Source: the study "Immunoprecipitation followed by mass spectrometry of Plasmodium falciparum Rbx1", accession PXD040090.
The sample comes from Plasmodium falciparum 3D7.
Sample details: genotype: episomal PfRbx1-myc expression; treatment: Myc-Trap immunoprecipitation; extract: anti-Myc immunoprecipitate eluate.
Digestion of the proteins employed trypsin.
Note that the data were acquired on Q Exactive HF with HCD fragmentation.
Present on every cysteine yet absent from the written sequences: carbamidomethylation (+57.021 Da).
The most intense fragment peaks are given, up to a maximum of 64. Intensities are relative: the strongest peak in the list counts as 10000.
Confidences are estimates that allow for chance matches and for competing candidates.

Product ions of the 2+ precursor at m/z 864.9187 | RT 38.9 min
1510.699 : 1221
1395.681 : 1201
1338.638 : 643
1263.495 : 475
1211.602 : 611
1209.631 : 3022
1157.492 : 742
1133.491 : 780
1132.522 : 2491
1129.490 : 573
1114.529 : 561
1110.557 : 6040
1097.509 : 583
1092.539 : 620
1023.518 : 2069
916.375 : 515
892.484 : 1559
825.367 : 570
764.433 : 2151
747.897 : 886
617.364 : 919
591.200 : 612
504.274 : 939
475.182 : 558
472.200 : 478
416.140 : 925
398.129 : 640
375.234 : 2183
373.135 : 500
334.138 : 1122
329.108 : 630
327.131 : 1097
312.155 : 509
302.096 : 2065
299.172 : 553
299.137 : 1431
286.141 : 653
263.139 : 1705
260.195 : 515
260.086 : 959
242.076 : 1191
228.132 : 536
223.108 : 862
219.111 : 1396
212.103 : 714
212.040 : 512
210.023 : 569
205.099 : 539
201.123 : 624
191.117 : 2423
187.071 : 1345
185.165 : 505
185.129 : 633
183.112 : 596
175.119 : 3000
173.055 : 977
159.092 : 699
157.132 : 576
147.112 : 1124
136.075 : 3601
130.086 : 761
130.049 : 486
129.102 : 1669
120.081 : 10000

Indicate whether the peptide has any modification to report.
No reportable modification.

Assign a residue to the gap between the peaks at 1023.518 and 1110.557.
The residue matching the gap of 87.039 is serine (S), residue mass 87.032.

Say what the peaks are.
175.119: y1 +R | 375.234: y3 +SI | 504.274: y4 +E | 617.364: y5 +L | 764.433: y6 +F | 892.484: y7 +Q | 1023.518: y8 +M | 1110.557: y9 +S | 1209.631: y10 +V | 1395.681: y12 +GE | 1510.699: y13 +D | 219.111: b2 +FA | 334.138: b3 +D | 1092.539: y9-H2O | 191.117: a2 | 173.055: internal DG | 183.112: internal SI-H2O | 187.071: internal AD | 201.123: internal SI | 286.141: internal GEV | 302.096: internal DGE | 373.135: internal ADGE | 120.081: imm(F)

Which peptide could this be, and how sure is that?
FADGEVSMQFLESIR - 99%

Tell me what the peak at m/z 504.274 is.
The ion observed at m/z 504.274 is y4. It represents the last 4 residues (ESIR), charge 1+.

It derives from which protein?
ribose-phosphate diphosphokinase (PF3D7_1325100, Q8IE67), residues 149 to 163.